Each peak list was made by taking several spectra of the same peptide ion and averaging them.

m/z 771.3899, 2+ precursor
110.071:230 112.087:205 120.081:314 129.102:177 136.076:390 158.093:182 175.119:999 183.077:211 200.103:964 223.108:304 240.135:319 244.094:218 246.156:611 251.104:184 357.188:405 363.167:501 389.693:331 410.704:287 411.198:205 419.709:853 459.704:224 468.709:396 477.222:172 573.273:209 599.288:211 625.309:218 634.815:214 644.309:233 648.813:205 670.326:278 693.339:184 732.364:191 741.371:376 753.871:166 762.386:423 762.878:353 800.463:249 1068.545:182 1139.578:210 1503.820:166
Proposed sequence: AQYLIDQLLAEAR + a potassium ion in place of a proton (+37.956 Da) (site open)
Confidence in the match: firm, 99%
Taxon: Escherichia coli
Ions assigned: 112.087 -> immonium R-NH3; 136.076 -> immonium Y; 158.093 -> y1-NH3; 175.119 -> y1; 183.077 -> b2-NH3; 200.103 -> b2; 246.156 -> y2; 357.188 -> y3-H2O; 363.167 -> b3; 468.709 -> y8-NH3++; 477.222 -> y8++; 762.386 -> precursor-H2O++; 762.878 -> precursor-NH3++; 800.463 -> y7

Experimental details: The sample originates from Escherichia coli. Frag. method: HCD.